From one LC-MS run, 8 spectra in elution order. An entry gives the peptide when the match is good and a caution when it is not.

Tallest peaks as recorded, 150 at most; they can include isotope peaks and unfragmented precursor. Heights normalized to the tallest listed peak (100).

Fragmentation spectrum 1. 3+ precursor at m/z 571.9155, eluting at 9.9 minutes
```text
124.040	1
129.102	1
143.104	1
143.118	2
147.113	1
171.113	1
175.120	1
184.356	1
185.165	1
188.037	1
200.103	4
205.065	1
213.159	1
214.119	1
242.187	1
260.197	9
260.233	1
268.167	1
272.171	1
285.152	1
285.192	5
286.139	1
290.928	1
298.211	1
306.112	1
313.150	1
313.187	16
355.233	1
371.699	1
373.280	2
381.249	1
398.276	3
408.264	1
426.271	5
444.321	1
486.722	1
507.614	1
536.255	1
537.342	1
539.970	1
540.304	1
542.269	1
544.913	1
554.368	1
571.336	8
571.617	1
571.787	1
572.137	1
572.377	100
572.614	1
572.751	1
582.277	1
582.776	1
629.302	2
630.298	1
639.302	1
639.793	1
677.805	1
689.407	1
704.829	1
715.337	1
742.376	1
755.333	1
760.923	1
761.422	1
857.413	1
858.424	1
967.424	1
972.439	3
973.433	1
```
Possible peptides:
1) GM[Oxidation]TMNPVDHPNGGGEGK: 90%
Intensity explained: 3%
Backbone bonds with an ion: 7 of 16
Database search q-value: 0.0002
Residues whose order the peaks leave open: G1-M2, P6-V7, D8-H9, P10-G16
What each peak is: y1-H2O (129.102); y1 (147.113); y12²⁺ (582.277); y8 (715.337); y13²⁺ (639.302); y12²⁺ isotope (582.776); b2 (205.065); y10 (967.424); y15²⁺ (755.333); b3 (306.112)
Likely co-fragmented peptide: AVDDLSTHER, 2+, precursor 571.78. Ions: b2 (171.113); y1 (175.120); b3 (286.139); y4 (542.269); y5 (629.302); y7 (857.413); y8 (972.439)

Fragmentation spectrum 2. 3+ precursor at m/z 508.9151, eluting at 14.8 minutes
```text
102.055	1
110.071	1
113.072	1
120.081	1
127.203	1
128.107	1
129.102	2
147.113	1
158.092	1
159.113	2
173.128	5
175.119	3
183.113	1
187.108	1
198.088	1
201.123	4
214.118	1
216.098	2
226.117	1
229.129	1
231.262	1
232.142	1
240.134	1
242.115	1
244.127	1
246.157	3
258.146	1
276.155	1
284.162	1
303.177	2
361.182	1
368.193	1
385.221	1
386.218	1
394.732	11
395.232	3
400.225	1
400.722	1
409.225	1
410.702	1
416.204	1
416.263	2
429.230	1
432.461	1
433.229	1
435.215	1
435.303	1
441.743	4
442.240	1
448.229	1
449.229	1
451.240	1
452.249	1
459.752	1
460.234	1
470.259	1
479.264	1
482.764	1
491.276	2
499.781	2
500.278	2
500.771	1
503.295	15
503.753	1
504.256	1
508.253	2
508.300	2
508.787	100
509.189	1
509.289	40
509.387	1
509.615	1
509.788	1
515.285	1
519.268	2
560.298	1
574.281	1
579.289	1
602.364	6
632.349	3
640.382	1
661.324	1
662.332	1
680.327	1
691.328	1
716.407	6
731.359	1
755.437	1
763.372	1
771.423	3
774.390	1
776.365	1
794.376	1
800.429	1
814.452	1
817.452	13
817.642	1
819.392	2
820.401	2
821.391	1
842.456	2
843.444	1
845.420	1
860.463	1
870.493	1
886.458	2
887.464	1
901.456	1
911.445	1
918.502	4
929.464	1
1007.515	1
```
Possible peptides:
1) KEGTESVNTAFDAR: 90%
Intensity explained: 6%
Backbone bonds with an ion: 7 of 13
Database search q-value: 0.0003
Residues whose order the peaks leave open: K1-E2, G3-V7, A10-F11
What each peak is: y1 (175.119); y2 (246.157); y5 (579.289); b7 (731.359); y7 (794.376); y2-NH3 (229.129); y6 (680.327); imm(F) (120.081); y3 (361.182); y1-NH3 (158.092); b2-H2O (240.134); y7-H2O (776.365); imm(E) (102.055); b2 (258.146)
Likely co-fragmented peptide: VTTNVSLAGR, 2+, precursor 509.29. Ions: b2 (201.123); y2 (232.142); y3 (303.177); y4 (416.263); y5 (503.295); b5 (515.285); y6 (602.364); y7 (716.407); y8 (817.452); y9 (918.502)

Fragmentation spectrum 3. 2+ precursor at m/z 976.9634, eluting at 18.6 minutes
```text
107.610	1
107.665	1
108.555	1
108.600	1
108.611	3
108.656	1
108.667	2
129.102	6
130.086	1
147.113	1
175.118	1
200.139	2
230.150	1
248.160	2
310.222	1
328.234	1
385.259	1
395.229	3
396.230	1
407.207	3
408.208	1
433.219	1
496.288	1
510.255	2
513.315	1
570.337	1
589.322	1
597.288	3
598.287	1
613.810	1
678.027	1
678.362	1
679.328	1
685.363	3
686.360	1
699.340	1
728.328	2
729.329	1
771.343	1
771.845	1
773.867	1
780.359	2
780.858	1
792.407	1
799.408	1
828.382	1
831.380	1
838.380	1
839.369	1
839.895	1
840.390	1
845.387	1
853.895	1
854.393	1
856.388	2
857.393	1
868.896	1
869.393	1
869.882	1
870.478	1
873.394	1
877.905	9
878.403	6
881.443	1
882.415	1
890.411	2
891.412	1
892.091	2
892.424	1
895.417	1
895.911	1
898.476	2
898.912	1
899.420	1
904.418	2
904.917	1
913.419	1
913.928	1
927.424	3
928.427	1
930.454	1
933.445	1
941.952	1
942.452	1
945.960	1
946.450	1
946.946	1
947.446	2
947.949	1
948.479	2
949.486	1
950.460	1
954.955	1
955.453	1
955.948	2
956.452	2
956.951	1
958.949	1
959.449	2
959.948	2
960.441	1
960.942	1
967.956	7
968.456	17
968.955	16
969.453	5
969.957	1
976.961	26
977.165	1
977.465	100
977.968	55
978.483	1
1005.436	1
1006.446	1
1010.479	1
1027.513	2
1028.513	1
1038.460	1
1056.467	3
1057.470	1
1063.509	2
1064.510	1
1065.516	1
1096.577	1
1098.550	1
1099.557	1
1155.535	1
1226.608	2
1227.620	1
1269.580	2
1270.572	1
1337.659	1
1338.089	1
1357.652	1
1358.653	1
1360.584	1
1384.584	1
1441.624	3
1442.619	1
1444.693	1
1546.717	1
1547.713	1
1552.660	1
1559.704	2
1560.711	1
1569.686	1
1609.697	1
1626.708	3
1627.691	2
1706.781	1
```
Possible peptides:
1) FREREGDDEVVVDTMR: 90%
Intensity explained: 23%
Backbone bonds with an ion: 6 of 15
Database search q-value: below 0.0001
Residues whose order the peaks leave open: F1-E3, E5-D7, E9-D13, T14-M15
What each peak is: prec²⁺ (976.961); prec-NH3²⁺ (968.456); prec-NH3²⁺ isotope (968.955); prec-H2O²⁺ (967.956); prec-NH3²⁺ 2nd isotope (969.453); y3 (407.207); b7 (890.411); y9 (1063.509); y8 (948.479); y9 isotope (1064.510); b8 (1005.436); b7 isotope (891.412); y8 isotope (949.486); b13 (1546.717); y1 (175.118); b13 isotope (1547.713); b8 isotope (1006.446); b4 (589.322); b13²⁺ (773.867); y3 isotope (408.208); b7-NH3 (873.394); y9 2nd isotope (1065.516); prec-NH3²⁺ 3rd isotope (969.957); y8-H2O (930.454); b3 (433.219)

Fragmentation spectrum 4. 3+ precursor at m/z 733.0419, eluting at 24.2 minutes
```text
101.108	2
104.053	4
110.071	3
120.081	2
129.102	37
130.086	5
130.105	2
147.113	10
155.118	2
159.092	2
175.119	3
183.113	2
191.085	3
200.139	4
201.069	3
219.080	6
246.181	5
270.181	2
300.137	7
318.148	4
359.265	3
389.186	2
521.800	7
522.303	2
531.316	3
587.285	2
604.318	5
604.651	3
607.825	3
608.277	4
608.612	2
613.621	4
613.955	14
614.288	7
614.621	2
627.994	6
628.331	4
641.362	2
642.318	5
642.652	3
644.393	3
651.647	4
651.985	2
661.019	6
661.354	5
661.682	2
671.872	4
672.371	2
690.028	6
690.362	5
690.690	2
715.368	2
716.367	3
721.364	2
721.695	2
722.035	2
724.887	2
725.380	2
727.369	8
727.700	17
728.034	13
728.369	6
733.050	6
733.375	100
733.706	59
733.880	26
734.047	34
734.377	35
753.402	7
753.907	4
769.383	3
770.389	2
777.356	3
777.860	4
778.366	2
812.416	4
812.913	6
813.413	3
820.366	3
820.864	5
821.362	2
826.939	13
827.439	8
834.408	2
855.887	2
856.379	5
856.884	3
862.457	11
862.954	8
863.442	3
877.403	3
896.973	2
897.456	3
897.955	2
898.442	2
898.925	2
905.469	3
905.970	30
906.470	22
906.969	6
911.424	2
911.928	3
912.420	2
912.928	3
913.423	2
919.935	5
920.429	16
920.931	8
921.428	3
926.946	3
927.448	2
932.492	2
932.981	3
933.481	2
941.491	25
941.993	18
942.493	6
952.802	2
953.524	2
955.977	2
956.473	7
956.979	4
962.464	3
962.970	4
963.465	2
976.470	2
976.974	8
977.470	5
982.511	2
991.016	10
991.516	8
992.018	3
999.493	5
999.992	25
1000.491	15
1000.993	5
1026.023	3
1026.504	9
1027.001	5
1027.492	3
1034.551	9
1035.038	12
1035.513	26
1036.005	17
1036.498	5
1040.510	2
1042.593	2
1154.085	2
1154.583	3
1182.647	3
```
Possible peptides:
1) KASTWSSGERYYHLGDIVK: 99%
Intensity explained: 18%
Backbone bonds with an ion: 9 of 18
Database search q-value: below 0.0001
Residues whose order the peaks leave open: K1-A2, T4-W5, G8-H13, G15-D16
What each peak is: y1-H2O (129.102); prec-NH3³⁺ isotope (727.700); prec-NH3³⁺ 2nd isotope (728.034); y1 (147.113); y18-NH3²⁺ (1026.504); prec-NH3³⁺ (727.369); y14²⁺ isotope (812.913); prec-NH3³⁺ 3rd isotope (728.369); y1-NH3 (130.086); y17²⁺ (999.493); y18-NH3²⁺ isotope (1027.001); y2 (246.181); b16²⁺ (919.935); y14²⁺ (812.416); b2 (200.139); b13²⁺ isotope (777.860); imm(H) (110.071); y3 (359.265); y5 (531.316); y14²⁺ 2nd isotope (813.413); b13²⁺ (777.356); b16-NH3²⁺ isotope (911.928); y6 (644.393); y12-H2O²⁺ (716.367); b17²⁺ (976.470); y1-H2O isotope (130.105); a1 (101.108); y12²⁺ (725.380); b2-NH3 (183.113); b16-NH3²⁺ (911.424); imm(W) (159.092); b13²⁺ 2nd isotope (778.366); y16²⁺ (955.977)

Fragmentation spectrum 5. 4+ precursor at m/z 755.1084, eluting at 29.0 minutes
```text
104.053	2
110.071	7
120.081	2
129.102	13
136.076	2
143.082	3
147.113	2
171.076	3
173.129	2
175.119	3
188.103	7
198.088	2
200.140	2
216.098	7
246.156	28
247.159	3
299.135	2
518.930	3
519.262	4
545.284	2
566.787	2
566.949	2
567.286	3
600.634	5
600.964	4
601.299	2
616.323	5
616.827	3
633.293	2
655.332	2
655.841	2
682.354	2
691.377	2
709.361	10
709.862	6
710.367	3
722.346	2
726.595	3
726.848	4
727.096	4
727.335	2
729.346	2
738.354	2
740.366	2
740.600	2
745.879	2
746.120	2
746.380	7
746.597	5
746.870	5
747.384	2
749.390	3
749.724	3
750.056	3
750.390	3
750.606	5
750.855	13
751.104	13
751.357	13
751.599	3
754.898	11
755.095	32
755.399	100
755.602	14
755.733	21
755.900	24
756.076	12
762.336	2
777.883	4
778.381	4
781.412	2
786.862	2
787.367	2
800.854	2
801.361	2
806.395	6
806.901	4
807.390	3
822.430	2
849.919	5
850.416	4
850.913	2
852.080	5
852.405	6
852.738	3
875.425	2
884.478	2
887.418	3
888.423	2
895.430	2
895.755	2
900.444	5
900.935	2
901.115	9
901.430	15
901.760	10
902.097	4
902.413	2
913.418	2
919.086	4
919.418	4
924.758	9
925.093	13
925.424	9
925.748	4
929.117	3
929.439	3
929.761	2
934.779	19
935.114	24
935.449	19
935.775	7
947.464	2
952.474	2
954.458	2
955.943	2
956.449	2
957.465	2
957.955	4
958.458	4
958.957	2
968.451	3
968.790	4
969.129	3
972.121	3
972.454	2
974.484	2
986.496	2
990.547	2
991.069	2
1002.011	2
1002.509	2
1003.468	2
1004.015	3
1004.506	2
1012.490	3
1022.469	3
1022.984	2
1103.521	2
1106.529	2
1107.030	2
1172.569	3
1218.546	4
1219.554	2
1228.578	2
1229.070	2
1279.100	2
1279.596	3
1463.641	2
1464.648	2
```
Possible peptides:
1) NTTFGREPAEDTSGHWVYAMLRHDAR: 99%
Intensity explained: 43%
Backbone bonds with an ion: 14 of 25
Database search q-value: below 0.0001
Residues whose order the peaks leave open: T3-F4, G5-E7, P8-A9, S13-G14, Y18-D24
What each peak is: y2 (246.156); y24³⁺ isotope (935.114); y24³⁺ (934.779); y24³⁺ 2nd isotope (935.449); prec-NH3⁴⁺ isotope (751.104); prec-NH3⁴⁺ 2nd isotope (751.357); b24³⁺ isotope (925.093); prec-NH3⁴⁺ (750.855); y11²⁺ (709.361); b24³⁺ 2nd isotope (925.424); b24³⁺ (924.758); a2 (188.103); b2 (216.098); y24³⁺ 3rd isotope (935.775); imm(H) (110.071); y11²⁺ isotope (709.862); prec-H2O⁴⁺ (750.606); y14²⁺ (849.919); y10²⁺ (616.323); y22³⁺ (852.080); y15³⁺ (600.634); y15²⁺ (900.444); y25⁴⁺ 2nd isotope (727.096); y15³⁺ isotope (600.964); y16²⁺ (957.955); y16²⁺ isotope (958.458); y12²⁺ isotope (778.381); y14²⁺ isotope (850.416); y12²⁺ (777.883); y25⁴⁺ isotope (726.848); b11 (1218.546); y12³⁺ isotope (519.262); y25³⁺ isotope (968.790); y25⁴⁺ (726.595); y1 (175.119); y12³⁺ (518.930); y11²⁺ 2nd isotope (710.367); y2 isotope (247.159); y14³⁺ isotope (567.286); y25³⁺ (968.451); y25³⁺ 2nd isotope (969.129); y17²⁺ (1022.469); y10²⁺ isotope (616.827); imm(M) (104.053); y15³⁺ 2nd isotope (601.299); b15²⁺ (800.854); imm(Y) (136.076); y14²⁺ 2nd isotope (850.913); imm(F) (120.081); b3-H2O (299.135); b10 (1103.521); b9 (974.484); b14 (1463.641); y8-NH3 (952.474); y14³⁺ (566.949); b15²⁺ isotope (801.361); b11 isotope (1219.554); b2-H2O (198.088); y9²⁺ (566.787); y19²⁺ (1106.529); y19²⁺ isotope (1107.030); b14 isotope (1464.648); y16²⁺ 2nd isotope (958.957)

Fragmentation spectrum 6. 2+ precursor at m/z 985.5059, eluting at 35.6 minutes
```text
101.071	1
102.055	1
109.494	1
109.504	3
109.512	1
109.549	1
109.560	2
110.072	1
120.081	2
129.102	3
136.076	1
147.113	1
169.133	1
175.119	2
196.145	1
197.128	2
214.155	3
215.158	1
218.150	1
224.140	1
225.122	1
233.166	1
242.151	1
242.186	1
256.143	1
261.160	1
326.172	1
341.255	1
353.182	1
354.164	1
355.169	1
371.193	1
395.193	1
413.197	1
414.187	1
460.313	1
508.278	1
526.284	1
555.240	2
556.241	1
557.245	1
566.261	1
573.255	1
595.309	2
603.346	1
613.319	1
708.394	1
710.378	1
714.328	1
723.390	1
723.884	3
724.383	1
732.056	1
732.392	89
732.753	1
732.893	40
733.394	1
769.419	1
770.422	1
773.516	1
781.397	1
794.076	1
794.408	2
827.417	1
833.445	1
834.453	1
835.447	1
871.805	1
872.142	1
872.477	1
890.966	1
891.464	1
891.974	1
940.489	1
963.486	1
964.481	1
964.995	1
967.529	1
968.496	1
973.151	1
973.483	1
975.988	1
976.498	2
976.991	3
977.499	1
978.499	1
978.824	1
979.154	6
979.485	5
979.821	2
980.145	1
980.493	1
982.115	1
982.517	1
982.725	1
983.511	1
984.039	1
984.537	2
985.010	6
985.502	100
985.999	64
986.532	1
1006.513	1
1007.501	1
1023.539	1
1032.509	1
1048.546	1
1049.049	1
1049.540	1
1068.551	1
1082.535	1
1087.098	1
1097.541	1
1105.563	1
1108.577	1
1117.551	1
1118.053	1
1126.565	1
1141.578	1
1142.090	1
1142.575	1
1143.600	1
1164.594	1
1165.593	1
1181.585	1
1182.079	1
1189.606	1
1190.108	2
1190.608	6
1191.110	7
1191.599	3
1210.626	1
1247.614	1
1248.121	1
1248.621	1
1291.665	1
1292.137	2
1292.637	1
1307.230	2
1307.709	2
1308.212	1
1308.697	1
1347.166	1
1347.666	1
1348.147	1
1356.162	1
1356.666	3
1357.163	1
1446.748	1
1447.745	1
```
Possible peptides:
1) FLMDPRLNGVIMTGSYR: 55%
2) FLMDPRLNGVIM[Oxidation]TGSFR: 30%
What each peak is under the best match: prec²⁺ (985.502); y13²⁺ (732.392); prec²⁺ isotope (985.999); y13²⁺ isotope (732.893); prec-NH3²⁺ (976.991); y13-NH3²⁺ (723.884); prec-H2O²⁺ (976.498); imm(F) (120.081); y1 (175.119); prec-NH3²⁺ isotope (977.499); y13-NH3²⁺ isotope (724.383); y11 (1210.626); y13-H2O²⁺ (723.390); y10 (1097.541); imm(Y) (136.076); y13-NH3 (1446.748); y13²⁺ 2nd isotope (733.394); b2 (261.160); a2 (233.166); b10 (1143.600); y6 (714.328); y5-NH3 (566.261); b10-NH3 (1126.565); y14-NH3²⁺ (781.397); y13-NH3 isotope (1447.745)

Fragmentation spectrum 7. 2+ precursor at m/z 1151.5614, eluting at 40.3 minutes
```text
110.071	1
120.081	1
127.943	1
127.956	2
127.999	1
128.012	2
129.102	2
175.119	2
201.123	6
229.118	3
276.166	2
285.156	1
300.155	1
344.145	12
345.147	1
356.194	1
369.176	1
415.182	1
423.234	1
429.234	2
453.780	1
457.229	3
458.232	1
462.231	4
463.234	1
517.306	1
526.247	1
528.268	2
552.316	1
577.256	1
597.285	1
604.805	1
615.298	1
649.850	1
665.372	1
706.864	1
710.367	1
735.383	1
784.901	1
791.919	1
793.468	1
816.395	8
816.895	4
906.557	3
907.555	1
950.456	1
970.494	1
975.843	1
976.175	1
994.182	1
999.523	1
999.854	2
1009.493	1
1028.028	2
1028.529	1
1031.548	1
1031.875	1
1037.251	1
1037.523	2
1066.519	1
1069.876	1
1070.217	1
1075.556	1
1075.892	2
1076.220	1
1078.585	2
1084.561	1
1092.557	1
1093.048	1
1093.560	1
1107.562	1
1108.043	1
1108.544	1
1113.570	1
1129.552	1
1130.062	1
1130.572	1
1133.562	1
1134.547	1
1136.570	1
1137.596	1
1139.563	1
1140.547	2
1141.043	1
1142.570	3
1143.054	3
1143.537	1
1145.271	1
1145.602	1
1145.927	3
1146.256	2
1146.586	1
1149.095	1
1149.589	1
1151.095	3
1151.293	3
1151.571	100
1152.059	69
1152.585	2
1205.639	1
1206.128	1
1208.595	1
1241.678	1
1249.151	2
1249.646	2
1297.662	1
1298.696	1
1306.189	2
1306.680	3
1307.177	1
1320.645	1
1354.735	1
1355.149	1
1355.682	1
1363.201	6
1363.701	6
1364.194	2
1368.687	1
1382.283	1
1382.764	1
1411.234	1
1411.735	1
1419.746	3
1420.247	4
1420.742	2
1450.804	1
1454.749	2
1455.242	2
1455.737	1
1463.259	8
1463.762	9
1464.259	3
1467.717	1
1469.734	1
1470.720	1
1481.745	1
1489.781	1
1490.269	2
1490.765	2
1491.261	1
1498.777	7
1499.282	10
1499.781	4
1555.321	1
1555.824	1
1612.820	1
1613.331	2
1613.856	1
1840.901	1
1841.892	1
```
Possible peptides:
1) AVNALSDFFEIQAYRDGETR: 90%
Intensity explained: 7%
Backbone bonds with an ion: 9 of 19
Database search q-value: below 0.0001
Residues whose order the peaks leave open: A1-V2, L5-D7, F8-E10, I11-R15, G17-E18
What each peak is: y13²⁺ (816.395); y4 (462.231); y13²⁺ isotope (816.895); prec-NH3²⁺ (1143.054); y2 (276.166); y1 (175.119); b16 (1840.901); b4 (356.194); y18²⁺ (1066.519); b16 isotope (1841.892); b3 (285.156); imm(F) (120.081); y17²⁺ (1009.493); y10²⁺ (604.805); y10 (1208.595); y5 (577.256); y4 isotope (463.234)
Likely co-fragmented peptide: DIDIASLNNSLIERGMQLGNGYGDLKNKTFR, 3+, precursor 1151.59. Ions: b2 (229.118); b3 (344.145); y3 (423.234); b4 (457.229); b5 (528.268); b6 (615.298); y5 (665.372); y6 (793.468); y7 (906.557)

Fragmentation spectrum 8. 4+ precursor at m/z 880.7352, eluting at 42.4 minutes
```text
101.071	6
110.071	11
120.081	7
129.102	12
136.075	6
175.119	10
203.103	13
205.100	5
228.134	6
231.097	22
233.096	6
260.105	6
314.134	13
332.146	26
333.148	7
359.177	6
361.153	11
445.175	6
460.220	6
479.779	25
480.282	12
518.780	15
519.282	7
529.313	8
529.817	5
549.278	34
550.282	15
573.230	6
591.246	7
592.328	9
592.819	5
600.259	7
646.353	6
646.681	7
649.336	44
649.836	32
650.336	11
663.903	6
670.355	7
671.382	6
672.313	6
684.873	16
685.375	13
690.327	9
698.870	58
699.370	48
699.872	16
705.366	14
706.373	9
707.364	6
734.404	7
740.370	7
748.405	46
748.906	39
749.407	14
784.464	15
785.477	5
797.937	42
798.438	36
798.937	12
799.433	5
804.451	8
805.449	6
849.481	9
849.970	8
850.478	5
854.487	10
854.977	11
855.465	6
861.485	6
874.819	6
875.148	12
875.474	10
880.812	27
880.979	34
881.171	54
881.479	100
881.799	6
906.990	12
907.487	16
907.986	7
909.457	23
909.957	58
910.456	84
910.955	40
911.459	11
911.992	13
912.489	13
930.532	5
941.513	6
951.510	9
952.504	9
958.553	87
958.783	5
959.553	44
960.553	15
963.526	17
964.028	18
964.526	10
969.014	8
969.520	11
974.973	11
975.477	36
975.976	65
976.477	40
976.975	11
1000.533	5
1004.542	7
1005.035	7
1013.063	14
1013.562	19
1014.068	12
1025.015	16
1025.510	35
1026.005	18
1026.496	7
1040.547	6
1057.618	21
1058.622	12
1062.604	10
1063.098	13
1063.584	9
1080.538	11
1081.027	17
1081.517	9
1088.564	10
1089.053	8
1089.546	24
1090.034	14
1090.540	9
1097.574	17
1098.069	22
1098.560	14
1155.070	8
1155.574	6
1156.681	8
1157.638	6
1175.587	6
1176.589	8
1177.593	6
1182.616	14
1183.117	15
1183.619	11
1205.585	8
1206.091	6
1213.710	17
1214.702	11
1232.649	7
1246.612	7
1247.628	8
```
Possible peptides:
1) TRVSQVIHDFNVVVIDGGAADLGVVPGSKLAVMR: 99%
Intensity explained: 45%
Backbone bonds with an ion: 18 of 33
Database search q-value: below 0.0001
Residues whose order the peaks leave open: T1-V6, H8-D9, F10-N11, A20-D21, G27-M33
What each peak is: y9 (958.553); b12²⁺ (698.870); b12²⁺ isotope (699.370); b13²⁺ (748.405); b11²⁺ (649.336); y9 isotope (959.553); b14²⁺ (797.937); b13²⁺ isotope (748.906); b14²⁺ isotope (798.438); b11²⁺ isotope (649.836); y9²⁺ (479.779); b21²⁺ isotope (1098.069); y10 (1057.618); y21²⁺ isotope (1013.562); y20²⁺ isotope (964.028); y20²⁺ (963.526); y12 (1213.710); b21²⁺ (1097.574); y19²⁺ isotope (907.487); b12²⁺ 2nd isotope (699.872); b7 (784.464); b9²⁺ (518.780); y9 2nd isotope (960.553); b23²⁺ isotope (1183.117); b23²⁺ (1182.616); b13²⁺ 2nd isotope (749.407); y21²⁺ (1013.063); b16²⁺ isotope (912.489); y22²⁺ isotope (1063.098); b16²⁺ (911.992); y19²⁺ (906.990); y9²⁺ isotope (480.282); b14²⁺ 2nd isotope (798.937); y10 isotope (1058.622); y21²⁺ 2nd isotope (1014.068); b23²⁺ 2nd isotope (1183.619); b11²⁺ 2nd isotope (650.336); imm(H) (110.071); y12 isotope (1214.702); b18²⁺ isotope (969.520); y22²⁺ (1062.604); b21-H2O²⁺ (1088.564); y1 (175.119); b15²⁺ (854.487); y20²⁺ 2nd isotope (964.526); y18²⁺ (849.481); y11 (1156.681); y10²⁺ (529.313); b18²⁺ (969.014); b19²⁺ (1004.542); y19²⁺ 2nd isotope (907.986); b19²⁺ isotope (1005.035); imm(F) (120.081); b9²⁺ isotope (519.282); imm(Q) (101.071); b6 (671.382); y9-NH3 (941.513); y8 (861.485); b18³⁺ (646.353); y13²⁺ (663.903); b14²⁺ 3rd isotope (799.433); y10²⁺ isotope (529.817)
Likely co-fragmented peptide: TETMQVMPELTMASHFVGVPYNR, 3+, precursor 880.09. Ions: b2 (231.097); b3 (332.146); y4 (549.278); b5 (591.246); y6 (705.366); y8 (951.510)

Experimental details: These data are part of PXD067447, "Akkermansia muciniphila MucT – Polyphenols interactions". This one is from Akkermansia muciniphila ATCC BAA-835. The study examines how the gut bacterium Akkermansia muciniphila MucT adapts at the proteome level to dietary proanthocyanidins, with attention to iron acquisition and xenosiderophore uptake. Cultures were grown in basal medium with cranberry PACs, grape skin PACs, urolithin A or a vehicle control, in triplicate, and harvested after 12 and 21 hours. Recorded for this sample: strain: MucT (ATCC BAA-835); material: cells; medium: basal medium; treatment: vehicle control; time: 21 h. Proteolytic enzyme: trypsin. Spectra were recorded on Orbitrap Exploris 480 using HCD fragmentation.